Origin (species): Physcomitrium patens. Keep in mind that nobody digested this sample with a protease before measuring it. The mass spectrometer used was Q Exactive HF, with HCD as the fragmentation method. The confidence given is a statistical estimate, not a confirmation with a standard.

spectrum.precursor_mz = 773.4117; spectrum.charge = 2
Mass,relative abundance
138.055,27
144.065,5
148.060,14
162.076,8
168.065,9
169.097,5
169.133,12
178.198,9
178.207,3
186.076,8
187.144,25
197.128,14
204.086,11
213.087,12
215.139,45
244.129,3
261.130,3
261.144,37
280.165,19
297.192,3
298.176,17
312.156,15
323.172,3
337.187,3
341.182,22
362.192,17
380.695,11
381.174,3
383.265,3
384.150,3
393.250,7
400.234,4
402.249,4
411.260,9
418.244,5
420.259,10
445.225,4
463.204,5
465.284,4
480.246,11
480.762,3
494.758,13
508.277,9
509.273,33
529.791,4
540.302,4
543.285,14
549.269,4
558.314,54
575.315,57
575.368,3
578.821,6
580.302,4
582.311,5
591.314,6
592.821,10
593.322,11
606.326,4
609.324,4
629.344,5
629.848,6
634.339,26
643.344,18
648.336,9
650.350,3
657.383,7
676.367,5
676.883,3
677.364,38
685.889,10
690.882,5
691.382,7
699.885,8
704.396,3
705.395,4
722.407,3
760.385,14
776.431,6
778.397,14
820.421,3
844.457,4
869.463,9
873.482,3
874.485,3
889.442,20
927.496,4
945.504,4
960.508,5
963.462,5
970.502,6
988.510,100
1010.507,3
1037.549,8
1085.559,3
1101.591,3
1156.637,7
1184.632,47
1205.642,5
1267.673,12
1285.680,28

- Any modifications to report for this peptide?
  Nope.

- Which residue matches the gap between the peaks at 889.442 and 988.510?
  Gap 99.068: valine (V), residue mass 99.068.

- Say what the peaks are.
  y1 148.060
internal PA 169.097
internal VP-CO 169.133
internal TL-CO 187.144
internal VP 197.128
b2 213.087
internal TL 215.139
internal DK 244.129
y2 261.144
internal PVT-H2O 280.165
internal KPA 297.192
internal PVT 298.176
internal PDV 312.156
b3-H2O 323.172
internal PAPA 337.187
b3 341.182
y3 362.192
internal PAPD 381.174
internal PVTL 411.260
b9++ 445.225
internal PAPDV 480.246
b10++ 494.758
internal PDVPV 508.277
b5 509.273
y5-H2O 540.302
b11++ 543.285
internal PAPAPD 549.269
y5 558.314
b12++ 592.821
b12++ isotope 593.322
b6 606.326
internal PDVPVT 609.324
b13-H2O++ 634.339
b13++ 643.344
y6 657.383
b7 677.364
b14-H2O++ 690.882
b14-H2O++ isotope 691.382
b14++ 699.885
y8 869.463
b9 889.442
b10-H2O 970.502
b10 988.510
y10 1037.549
b11 1085.559
a12 1156.637
b12 1184.632
y12 1205.642
b13-H2O 1267.673
b13 1285.680

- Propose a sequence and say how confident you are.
  PDKPAPAPDVPVTLE [99%]

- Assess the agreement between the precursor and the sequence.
  The theoretical value, m/z 773.4116, yields a relative error of +0.1 ppm.

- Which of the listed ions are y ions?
  y1, y2, y3, y5, y6, y8, y10 and y12.

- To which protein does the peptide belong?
  Uncharacterized protein (LOC112289591, A9T2J9), residues 374 to 388.